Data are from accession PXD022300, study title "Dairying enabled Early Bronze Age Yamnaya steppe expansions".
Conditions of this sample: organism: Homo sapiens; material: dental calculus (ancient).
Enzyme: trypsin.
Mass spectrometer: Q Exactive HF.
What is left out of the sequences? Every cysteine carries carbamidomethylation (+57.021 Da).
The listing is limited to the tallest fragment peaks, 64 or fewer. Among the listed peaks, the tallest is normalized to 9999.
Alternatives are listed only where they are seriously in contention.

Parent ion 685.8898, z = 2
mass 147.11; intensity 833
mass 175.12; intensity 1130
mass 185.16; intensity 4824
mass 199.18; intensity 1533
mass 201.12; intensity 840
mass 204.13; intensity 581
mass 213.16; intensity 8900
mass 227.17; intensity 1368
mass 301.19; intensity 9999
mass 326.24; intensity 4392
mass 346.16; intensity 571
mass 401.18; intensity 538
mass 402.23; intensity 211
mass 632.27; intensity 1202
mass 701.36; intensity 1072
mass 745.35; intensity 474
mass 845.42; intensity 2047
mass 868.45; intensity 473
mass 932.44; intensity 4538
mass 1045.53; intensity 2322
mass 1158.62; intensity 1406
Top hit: IVILSGSPM(ox)GVPGK
Estimated confidence: very strong, 99%
Calculated monoisotopic mass: 1369.7639 Da; Precursor mass error: +0.8 ppm; Matched intensity: 93%; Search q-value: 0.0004; Precursor neutral mass: 1369.765 Da; Order not fixed by the main ion series: I1-V2, G6-S7, P8-V11
Peak annotations:
* 147.11 = y1+
* 185.16 = a2+
* 199.18 = internal IL-CO
* 201.12 = internal LS
* 204.13 = y2+
* 213.16 = b2+
* 227.17 = internal IL
* 301.19 = y3+
* 326.24 = b3+
* 401.18 = internal PM(ox)GV
* 701.36 = y7+
* 845.42 = y9+
* 868.45 = y10-CH4SO+
* 932.44 = y10+
* 1045.53 = y11+
* 1158.62 = y12+